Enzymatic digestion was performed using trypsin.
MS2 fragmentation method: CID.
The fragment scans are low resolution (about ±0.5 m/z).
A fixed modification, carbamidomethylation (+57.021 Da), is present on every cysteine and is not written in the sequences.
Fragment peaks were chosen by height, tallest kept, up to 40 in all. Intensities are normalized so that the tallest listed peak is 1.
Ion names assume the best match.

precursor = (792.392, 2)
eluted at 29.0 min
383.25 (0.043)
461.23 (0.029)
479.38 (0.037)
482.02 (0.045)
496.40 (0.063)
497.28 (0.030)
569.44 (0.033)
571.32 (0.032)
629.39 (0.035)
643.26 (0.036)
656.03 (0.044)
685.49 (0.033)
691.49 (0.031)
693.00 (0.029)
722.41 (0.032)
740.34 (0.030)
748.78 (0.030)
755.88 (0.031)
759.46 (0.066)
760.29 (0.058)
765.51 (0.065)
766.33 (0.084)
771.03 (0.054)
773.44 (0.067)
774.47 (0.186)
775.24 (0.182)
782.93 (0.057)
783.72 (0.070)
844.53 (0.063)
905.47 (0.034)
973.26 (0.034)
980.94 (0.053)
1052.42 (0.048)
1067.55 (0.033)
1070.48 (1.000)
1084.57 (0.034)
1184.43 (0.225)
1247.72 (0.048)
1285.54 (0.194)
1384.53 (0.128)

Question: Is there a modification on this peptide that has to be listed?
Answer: No modification to report.

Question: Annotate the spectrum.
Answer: 482.02 y4, 629.39 y5 +F, 844.53 y7 +NT, 973.26 y8 +E, 1070.48 y9 +P, 1184.43 y10 +N, 1285.54 y11 +T, 643.26 y11²⁺, 1384.53 y12 +V, 693.00 y12²⁺, 740.34 b7, 1052.42 y9-H2O, 383.25 b4-NH3, 722.41 b7-H2O, 1084.57 b10-H2O

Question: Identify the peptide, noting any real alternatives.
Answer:
1. QAVTNPENTFYATK (almost certain, 99%)

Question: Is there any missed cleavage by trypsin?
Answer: The peptide contains none.

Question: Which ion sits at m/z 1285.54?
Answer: m/z 1285.54, ion y11, the last 11 residues (TNPENTFYATK), charge 1+.